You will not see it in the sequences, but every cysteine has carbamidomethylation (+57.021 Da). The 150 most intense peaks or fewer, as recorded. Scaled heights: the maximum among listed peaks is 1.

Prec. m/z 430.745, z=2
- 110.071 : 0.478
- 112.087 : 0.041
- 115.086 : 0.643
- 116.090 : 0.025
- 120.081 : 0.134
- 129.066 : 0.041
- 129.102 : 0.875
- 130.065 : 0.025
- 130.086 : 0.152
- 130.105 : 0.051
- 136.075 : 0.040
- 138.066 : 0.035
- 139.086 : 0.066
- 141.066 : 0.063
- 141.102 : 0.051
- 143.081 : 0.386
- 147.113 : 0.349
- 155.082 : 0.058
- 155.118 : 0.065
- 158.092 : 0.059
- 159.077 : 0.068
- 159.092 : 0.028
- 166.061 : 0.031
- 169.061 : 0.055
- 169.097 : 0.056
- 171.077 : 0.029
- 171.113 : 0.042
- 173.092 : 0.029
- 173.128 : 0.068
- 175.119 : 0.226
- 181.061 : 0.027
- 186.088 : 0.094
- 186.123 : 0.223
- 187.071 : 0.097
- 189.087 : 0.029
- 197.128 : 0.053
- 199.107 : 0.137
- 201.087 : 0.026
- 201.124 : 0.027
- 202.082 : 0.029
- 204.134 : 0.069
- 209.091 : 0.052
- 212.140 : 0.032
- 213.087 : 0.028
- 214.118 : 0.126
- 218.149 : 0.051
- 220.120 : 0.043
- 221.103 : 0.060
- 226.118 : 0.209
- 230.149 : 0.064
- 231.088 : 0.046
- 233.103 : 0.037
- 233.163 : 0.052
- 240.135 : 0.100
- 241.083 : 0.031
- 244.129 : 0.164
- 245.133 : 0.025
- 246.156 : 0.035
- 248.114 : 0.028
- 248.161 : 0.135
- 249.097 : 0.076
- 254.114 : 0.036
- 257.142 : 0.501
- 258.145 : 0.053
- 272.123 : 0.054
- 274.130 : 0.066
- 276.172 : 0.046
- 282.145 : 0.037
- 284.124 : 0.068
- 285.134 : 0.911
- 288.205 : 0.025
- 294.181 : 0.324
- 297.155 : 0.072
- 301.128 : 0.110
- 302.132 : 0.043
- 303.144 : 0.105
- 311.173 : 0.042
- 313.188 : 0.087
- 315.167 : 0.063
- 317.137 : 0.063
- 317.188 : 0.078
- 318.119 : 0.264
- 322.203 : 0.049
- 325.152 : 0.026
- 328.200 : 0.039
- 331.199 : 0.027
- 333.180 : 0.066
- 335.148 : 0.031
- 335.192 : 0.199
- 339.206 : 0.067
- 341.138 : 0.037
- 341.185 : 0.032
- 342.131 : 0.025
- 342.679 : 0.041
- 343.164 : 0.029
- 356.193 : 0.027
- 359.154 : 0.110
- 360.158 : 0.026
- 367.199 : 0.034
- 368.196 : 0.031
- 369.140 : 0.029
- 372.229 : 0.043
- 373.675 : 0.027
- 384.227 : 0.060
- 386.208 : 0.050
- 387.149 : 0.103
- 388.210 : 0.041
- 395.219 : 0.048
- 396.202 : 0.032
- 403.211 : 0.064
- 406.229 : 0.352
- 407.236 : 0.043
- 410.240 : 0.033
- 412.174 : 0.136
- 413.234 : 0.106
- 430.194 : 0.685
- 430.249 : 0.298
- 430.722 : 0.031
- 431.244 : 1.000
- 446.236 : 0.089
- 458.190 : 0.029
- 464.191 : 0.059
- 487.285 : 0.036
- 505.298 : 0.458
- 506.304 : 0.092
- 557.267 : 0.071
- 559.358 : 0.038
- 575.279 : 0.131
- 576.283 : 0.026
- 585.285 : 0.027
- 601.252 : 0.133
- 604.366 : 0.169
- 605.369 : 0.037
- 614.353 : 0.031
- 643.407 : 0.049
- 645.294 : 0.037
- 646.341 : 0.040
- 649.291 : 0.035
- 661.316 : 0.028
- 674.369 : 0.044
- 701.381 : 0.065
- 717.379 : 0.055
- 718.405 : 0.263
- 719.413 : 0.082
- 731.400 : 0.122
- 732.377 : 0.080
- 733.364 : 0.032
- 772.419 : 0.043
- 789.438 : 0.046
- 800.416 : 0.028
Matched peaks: 147.11 = y1 +K, 248.16 = y2 +T, 335.19 = y3 +S, 406.23 = y4 +A, 505.30 = y5 +V, 604.37 = y6 +V, 718.41 = y7 +N, 789.44 = y8 +A, 143.08 = b2 +AA, 356.19 = b4 +NV, 129.10 = y1-H2O, 130.09 = y1-NH3, 230.15 = y2-H2O, 487.29 = y5-H2O, 701.38 = y7-NH3, 772.42 = y8-NH3, 115.09 = a2, 328.20 = a4, 240.14 = VAS-H2O internal, 258.15 = VAS internal, 313.19 = NVV internal, 384.23 = ANVV internal, 116.09 = a2 M+1, 130.11 = y1-H2O M+1, 407.24 = y4 M+1, 506.30 = y5 M+1, 605.37 = y6 M+1, 719.41 = y7 M+1
Candidates:
* AANVVASTK - 99%
Calculated monoisotopic mass: 859.4763 Da; Share of listed intensity explained: 31%; Observed mass: 859.475 Da

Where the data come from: Species of origin: Mus musculus. The enzyme used for digestion was trypsin. For these measurements the instrument was Orbitrap Exploris 480 and fragmentation was done by HCD.